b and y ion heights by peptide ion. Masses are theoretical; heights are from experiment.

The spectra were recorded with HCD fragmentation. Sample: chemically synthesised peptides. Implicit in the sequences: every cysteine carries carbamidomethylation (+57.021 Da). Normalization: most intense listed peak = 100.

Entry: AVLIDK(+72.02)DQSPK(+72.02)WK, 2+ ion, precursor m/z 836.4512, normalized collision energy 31
147.113 28 y1
171.113 100 b2
284.197 81 b3
333.192 27 y2
397.281 8 b4
533.308 10 y3
580.801 6 y8++
630.361 54 y4
638.314 10 y9++
712.424 2 b6
717.393 27 y5
751.398 8 y11++
845.452 11 y6
960.479 25 y7
1042.542 1 b9
1160.595 15 y8
1275.622 59 y9
1388.706 17 y10
1501.790 6 y11

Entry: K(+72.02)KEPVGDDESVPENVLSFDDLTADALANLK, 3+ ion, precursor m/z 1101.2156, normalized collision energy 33
147.113 10 y1
260.197 6 y2
329.218 8 b2
374.240 16 y3
445.277 25 y4
458.261 16 b3
558.361 11 y5
629.398 22 y6
654.382 11 b5
711.404 4 b6
744.425 14 y7
798.873 3 b14++
815.462 21 y8
826.430 9 b7
848.407 11 b15++
916.510 31 y9
941.457 6 b8
948.465 5 b17++
1023.523 5 y19++
1029.594 9 y10
1070.500 8 b9
1144.621 17 y11
1157.532 15 b10
1238.608 31 y23++
1256.600 100 b11
1259.648 27 y12
1406.716 17 y13
1493.748 41 y14
1606.832 24 y15
1695.807 3 b15

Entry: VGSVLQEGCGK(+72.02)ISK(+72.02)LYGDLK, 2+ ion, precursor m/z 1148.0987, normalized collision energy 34
147.113 22 y1
157.097 12 b2
244.129 62 b3
260.197 50 y2
343.198 21 b4
375.224 12 y3
432.245 60 y4
456.282 14 b5
584.340 8 b6
595.309 78 y5
708.393 64 y6
713.383 6 b7
908.509 38 y7
995.541 100 y8
1108.625 45 y9
1308.741 12 y10
1365.762 34 y11
1582.815 13 y13

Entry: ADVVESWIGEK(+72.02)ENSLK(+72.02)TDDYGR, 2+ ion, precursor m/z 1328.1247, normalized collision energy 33
175.119 63 y1
286.140 83 b3
385.208 36 b4
395.204 100 y3
510.231 59 y4
726.305 50 y6
787.362 41 b7
926.421 57 y7

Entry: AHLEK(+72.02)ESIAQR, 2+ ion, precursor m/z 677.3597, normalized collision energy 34
175.119 12 y1
209.103 96 b2
303.178 3 y2
322.187 31 b3
374.215 8 y3
451.230 8 b4
487.299 3 y4
573.312 1 y9++
574.331 16 y5
641.841 23 y10++
651.346 6 b5
703.373 19 y6
780.389 4 b6
867.421 2 b7
903.489 30 y7
980.505 2 b8
1032.532 63 y8
1051.542 2 b9
1145.616 100 y9
1179.600 1 b10
1282.675 1 y10

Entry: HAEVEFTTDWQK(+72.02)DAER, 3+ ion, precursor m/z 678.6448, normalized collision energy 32
175.119 66 y1
188.103 9 y3++
209.103 25 b2
219.111 1 b4++
283.632 1 b5++
304.162 16 y2
338.146 11 b3
345.674 15 y5++
357.166 8 b6++
375.199 26 y3
407.690 14 b7++
409.704 11 y6++
437.214 27 b4
490.226 54 y4
502.743 10 y7++
566.257 65 b5
690.342 100 y5
713.325 32 b6
799.360 18 y12++
814.373 15 b7
818.400 62 y6
915.421 6 b8
1004.480 41 y7
1030.448 33 b9
1119.506 15 y8
1216.527 4 b10
1220.554 10 y9
1344.585 2 b11

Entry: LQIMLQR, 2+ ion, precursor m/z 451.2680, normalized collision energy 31
175.119 12 y1
242.150 51 b2
274.155 3 y4++
303.178 6 y2
330.697 1 y5++
355.234 4 b3
394.726 1 y6++
416.262 13 y3
486.274 1 b4
547.302 45 y4
599.359 1 b5
660.386 100 y5
788.445 12 y6

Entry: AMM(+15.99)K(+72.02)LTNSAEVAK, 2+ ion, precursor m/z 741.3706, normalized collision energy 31
147.113 100 y1
203.085 25 b2
218.150 22 y2
317.218 8 y3
350.120 38 b3
446.261 18 y4
517.298 4 y5
550.236 30 b4
640.332 13 y11++
663.320 10 b5
718.373 38 y7
764.368 6 b6
819.421 45 y8
932.505 39 y9
1132.621 20 y10
1279.656 3 y11